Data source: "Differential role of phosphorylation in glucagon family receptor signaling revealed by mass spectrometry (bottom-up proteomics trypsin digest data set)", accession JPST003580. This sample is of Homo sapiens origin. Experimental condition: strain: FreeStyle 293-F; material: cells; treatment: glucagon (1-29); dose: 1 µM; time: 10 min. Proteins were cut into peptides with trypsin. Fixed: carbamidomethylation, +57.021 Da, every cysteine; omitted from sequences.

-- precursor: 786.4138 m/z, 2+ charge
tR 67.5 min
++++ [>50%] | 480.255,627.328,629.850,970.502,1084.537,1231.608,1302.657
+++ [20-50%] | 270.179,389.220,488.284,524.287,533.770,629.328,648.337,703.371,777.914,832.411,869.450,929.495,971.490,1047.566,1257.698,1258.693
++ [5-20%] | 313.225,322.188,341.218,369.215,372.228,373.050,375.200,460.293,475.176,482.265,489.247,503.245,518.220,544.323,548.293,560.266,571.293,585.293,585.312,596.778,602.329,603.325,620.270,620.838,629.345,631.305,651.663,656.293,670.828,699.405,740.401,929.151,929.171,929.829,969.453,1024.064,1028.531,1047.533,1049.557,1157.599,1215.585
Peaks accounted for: 322.188 y2 | 480.255 y4 | 627.328 y5 | 740.401 y6 | 869.450 y7 | 970.502 y8 | 1084.537 y9 | 1231.608 y10 | 1302.657 y11 | 270.179 b3 | 341.218 b4 | 488.284 b5 | 602.329 b6 | 703.371 b7 | 832.411 b8 | 533.770 y9-H2O^2+ | 585.312 b6-NH3 | 313.225 a4 | 460.293 a5 | 777.914 parent-NH3^2+ | 389.220 internal GIAF
Match: VGIAFNTEIFGTFR (confidence 0.99)
Mods: none; Elemental formula: C74H110N18O20; Precursor error: -0.8 ppm; Share of listed intensity explained: 51%; Backbone bonds with an ion: 9 of 13; Source protein: Probable helicase with zinc finger domain (HELZ, P42694); Position in protein: 349-362; Taxon: Homo sapiens; Residues the ladder does not order: V1-I3, G11-T12, F13-R14